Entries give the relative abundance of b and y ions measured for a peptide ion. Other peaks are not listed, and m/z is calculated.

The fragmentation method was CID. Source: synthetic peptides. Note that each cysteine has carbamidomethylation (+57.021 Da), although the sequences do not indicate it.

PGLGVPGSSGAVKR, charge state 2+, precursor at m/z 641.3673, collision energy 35
268.166 42 b3 / 303.214 3 y2 /
325.187 107 b4 / 381.217 1 y8^2 /
402.282 3 y3 / 424.255 262 b5 /
429.743 43 y9^2 / 473.319 3 y4 /
479.277 5 y10^2 / 507.788 15 y11^2 /
521.308 11 b6 / 530.341 9 y5 /
564.330 22 y12^2 / 578.330 9 b7 /
592.841 13 y13^2 / 617.373 16 y6 /
665.362 3 b8 / 704.405 12 y7 /
752.394 3 b9 / 761.426 27 y8 /
809.415 1 b10 / 858.479 1000 y9 /
880.452 3 b11 / 957.548 19 y10 /
979.521 6 b12 / 1014.569 40 y11 /
1107.616 23 b13 / 1127.653 3 y12 /
1184.675 2 y13

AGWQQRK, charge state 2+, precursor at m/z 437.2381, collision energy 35
129.066 539 b2 / 147.113 425 y1 /
280.169 70 y4^2 / 303.214 151 y2 /
315.145 139 b3 / 364.185 397 b6^2 /
373.209 516 y5^2 / 401.720 356 y6^2 /
443.204 49 b4 / 559.331 216 y4 /
571.262 112 b5 / 727.363 1000 b6 /
745.410 651 y5 / 802.432 9 y6

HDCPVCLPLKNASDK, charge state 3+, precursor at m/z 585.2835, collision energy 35
175.090 2 y3^2 / 207.066 2 b3^2 /
253.093 186 b2 / 255.592 3 b4^2 /
262.140 27 y2 / 305.126 135 b5^2 /
331.677 16 y6^2 / 349.172 29 y3 /
385.141 106 b6^2 / 388.219 11 y7^2 /
413.124 103 b3 / 420.209 25 y4 /
436.745 438 y8^2 / 441.683 38 b7^2 /
490.210 27 b8^2 / 493.287 100 y9^2 /
510.177 19 b4 / 534.252 120 y5 /
546.752 8 b9^2 / 573.303 145 y10^2 /
609.245 236 b5 / 622.837 34 y11^2 /
662.347 146 y6 / 667.821 24 b11^2 /
671.363 236 y12^2 / 703.339 90 b12^2 /
746.855 36 b13^2 / 751.379 1000 y13^2 /
769.276 274 b6 / 775.431 83 y7 /
804.369 499 b14^2 / 808.892 821 y14^2 /
872.484 656 y8 / 882.360 294 b7 /
979.412 8 b8 / 985.568 76 y9 /
1092.496 40 b9 / 1145.598 34 y10 /
1220.591 2 b10 / 1244.667 11 y11 /
1341.719 6 y12

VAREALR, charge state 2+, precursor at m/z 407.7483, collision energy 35
171.113 98 b2 / 175.119 610 y1 /
264.150 18 b5^2 / 288.203 89 y2 /
320.692 30 b6^2 / 322.696 118 y5^2 /
327.214 192 b3 / 358.214 147 y6^2 /
359.240 388 y3 / 456.257 199 b4 /
488.283 420 y4 / 527.294 227 b5 /
640.378 1000 b6 / 644.384 18 y5 /
715.421 8 y6

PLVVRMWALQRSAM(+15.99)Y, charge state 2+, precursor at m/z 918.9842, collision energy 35
310.213 23 b3 / 329.117 35 y2 /
400.154 12 y3 / 409.281 42 b4 /
477.273 25 b8^2 / 478.237 40 y8^2 /
487.186 27 y4 / 565.382 71 b5 /
571.277 34 y9^2 / 643.287 64 y5 /
675.895 135 b11^2 / 696.423 79 b6 /
714.847 77 y11^2 / 719.411 221 b12^2 /
764.382 106 y12^2 / 771.345 300 y6 /
813.916 196 y13^2 / 828.447 1000 b14^2 /
870.458 105 y14^2 / 882.502 217 b7 /
884.429 118 y7 / 953.539 105 b8 /
955.467 93 y8 / 1066.623 104 b9 /
1141.546 49 y9 / 1194.682 122 b10 /
1272.586 75 y10 / 1350.783 9 b11 /
1428.688 45 y11 / 1437.815 3 b12 /
1508.852 44 b13 / 1527.756 24 y12 /
1626.824 4 y13 / 1655.887 6 b14

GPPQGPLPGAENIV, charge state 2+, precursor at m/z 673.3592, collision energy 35
231.170 50 y2 / 252.134 3 b3 /
345.213 24 y3 / 380.193 124 b4 /
437.214 70 b5 / 474.256 32 y4 /
545.293 30 y5 / 602.314 109 y6 /
647.351 1000 b7 / 699.367 790 y7 /
744.404 38 b8 / 801.425 32 b9 /
812.451 45 y8 / 872.462 69 b10 /
909.504 146 y9 / 966.525 189 y10 /
1001.505 76 b11 / 1115.548 189 b12 /
1228.632 24 b13

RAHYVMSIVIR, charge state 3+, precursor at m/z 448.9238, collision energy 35
175.119 30 y1 / 183.106 16 b3^2 /
194.139 3 y3^2 / 228.146 10 b2 /
250.681 61 y4^2 / 264.638 354 b4^2 /
288.203 78 y2 / 294.197 22 y5^2 /
314.172 1000 b5^2 / 359.718 114 y6^2 /
365.204 426 b3 / 379.692 365 b6^2 /
387.271 381 y3 / 409.252 34 y7^2 /
423.208 148 b7^2 / 479.750 33 b8^2 /
490.784 14 y8^2 / 500.355 222 y4 /
528.268 377 b4 / 529.284 170 b9^2 /
559.313 14 y9^2 / 585.826 9 b10^2 /
587.388 628 y5 / 594.832 7 y10^2 /
627.336 305 b5 / 718.428 778 y6 /
758.377 51 b6 / 817.496 67 y7 /
845.409 27 b7 / 958.493 5 b8 /
980.560 6 y8 / 1057.561 2 b9

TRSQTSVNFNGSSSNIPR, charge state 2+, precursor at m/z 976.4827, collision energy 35
272.172 55 y2 / 345.188 75 b3 /
385.256 133 y3 / 466.233 5 y9^2 /
473.247 99 b4 / 499.299 129 y4 /
511.257 21 b9^2 / 568.278 67 b10^2 /
574.294 67 b5 / 586.331 247 y5 /
640.305 54 b12^2 / 646.323 46 y12^2 /
661.326 56 b6 / 673.363 228 y6 /
727.337 32 b14^2 / 740.363 5 y14^2 /
760.395 463 y7 / 804.392 85 y15^2 /
817.416 427 y8 / 847.908 103 y16^2 /
874.438 274 b8 / 889.427 54 b17^2 /
925.959 211 y17^2 / 931.459 421 y9 /
1021.506 213 b9 / 1078.528 419 y10 /
1135.549 332 b10 / 1192.571 1000 y11 /
1279.603 151 b12 / 1291.639 284 y12 /
1366.635 101 b13 / 1378.671 427 y13 /
1453.667 119 b14 / 1479.719 325 y14 /
1567.710 247 b15 / 1607.777 100 y15 /
1680.794 413 b16 / 1694.809 451 y16 /
1777.846 91 b17 / 1850.910 9 y17

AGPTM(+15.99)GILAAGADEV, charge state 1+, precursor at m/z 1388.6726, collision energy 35
474.202 30 b5 / 490.214 12 y5 /
531.223 11 b6 / 561.251 41 y6 /
632.289 53 y7 / 644.307 198 b7 /
745.373 234 y8 / 757.391 521 b8 /
828.428 686 b9 / 858.457 31 y9 /
899.466 1000 b10 / 915.478 103 y10 /
956.487 194 b11 / 1027.524 521 b12 /
1062.514 80 y11 / 1142.551 654 b13 /
1163.561 13 y12 / 1260.614 606 y13 /
1271.594 918 b14 / 1317.635 41 y14

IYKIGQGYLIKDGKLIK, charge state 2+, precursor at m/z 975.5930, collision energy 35
277.155 2 b2 / 373.281 28 y3 /
405.250 33 b3 / 462.253 7 b8^2 /
501.376 18 y4 / 518.334 146 b4 /
558.397 196 y5 / 575.337 32 b10^2 /
575.355 32 b5 / 639.384 2 b11^2 /
673.424 83 y6 / 688.419 7 y12^2 /
696.898 11 b12^2 / 703.414 59 b6 /
716.930 17 y13^2 / 725.409 6 b13^2 /
760.435 55 b7 / 773.472 120 y14^2 /
789.456 78 b14^2 / 801.519 151 y7 /
837.519 340 y15^2 / 845.998 218 b15^2 /
902.540 1000 b16^2 / 914.603 96 y8 /
919.051 91 y16^2 / 923.499 56 b8 /
1027.687 83 y9 / 1036.583 83 b9 /
1149.667 146 b10 / 1190.751 59 y10 /
1247.772 172 y11 / 1277.762 69 b11 /
1375.831 83 y12 / 1392.789 255 b12 /
1432.852 291 y13 / 1449.810 11 b13 /
1545.936 122 y14 / 1577.905 76 b14 /
1674.031 13 y15 / 1690.989 18 b15 /
1804.073 7 b16